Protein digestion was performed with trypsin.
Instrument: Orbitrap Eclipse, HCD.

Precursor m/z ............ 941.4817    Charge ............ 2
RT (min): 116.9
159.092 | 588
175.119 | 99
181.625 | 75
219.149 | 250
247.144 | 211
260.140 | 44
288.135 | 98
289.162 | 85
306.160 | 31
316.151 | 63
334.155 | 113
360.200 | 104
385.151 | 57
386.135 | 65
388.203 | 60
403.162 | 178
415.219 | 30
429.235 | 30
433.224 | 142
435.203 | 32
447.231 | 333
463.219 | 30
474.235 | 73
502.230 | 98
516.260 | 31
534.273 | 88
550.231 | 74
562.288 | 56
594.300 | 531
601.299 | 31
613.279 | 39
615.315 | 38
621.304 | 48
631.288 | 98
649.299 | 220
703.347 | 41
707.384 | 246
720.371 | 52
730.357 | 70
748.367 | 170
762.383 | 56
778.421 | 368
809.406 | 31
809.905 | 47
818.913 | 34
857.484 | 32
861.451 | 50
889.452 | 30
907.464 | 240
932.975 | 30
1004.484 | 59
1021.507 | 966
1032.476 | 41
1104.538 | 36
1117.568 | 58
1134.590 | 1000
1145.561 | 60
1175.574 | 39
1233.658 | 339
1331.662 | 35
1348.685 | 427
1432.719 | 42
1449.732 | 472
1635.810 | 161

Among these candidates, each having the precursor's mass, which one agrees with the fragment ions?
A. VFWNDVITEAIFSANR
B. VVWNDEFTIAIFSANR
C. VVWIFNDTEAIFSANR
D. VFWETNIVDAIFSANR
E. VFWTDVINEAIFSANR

Chosen: E (VFWTDVINEAIFSANR). Per candidate, the matched b and y ions number 14 for A, 9 for B, 10 for C, 13 for D and 22 for E.

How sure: 99%
Fragment assignments:
159.092	imm(W)
175.119	y1
219.149	a2
247.144	b2
260.140	int WT-CO
288.135	int WT
289.162	y2
306.160	int FW-CO
316.151	int TDV
334.155	int FW
360.200	y3
385.151	int WTD-H2O
403.162	int WTD
429.235	int TDVI
433.224	b3
435.203	int FWT
447.231	y4
502.230	int WTDV
516.260	b4-H2O
534.273	b4
550.231	int FWTD
594.300	y5
621.304	a5
631.288	b5-H2O
649.299	b5
707.384	y6
720.371	a6
730.357	b6-H2O
748.367	b6
778.421	y7
809.406	y14-H2O²⁺
809.905	y14-NH3²⁺
861.451	b7
889.452	y8-H2O
907.464	y8
1004.484	y9-NH3
1021.507	y9
1104.538	b9
1117.568	y10-NH3
1134.590	y10
1175.574	b10
1233.658	y11
1331.662	y12-NH3
1348.685	y12
1432.719	y13-NH3
1449.732	y13
1635.810	y14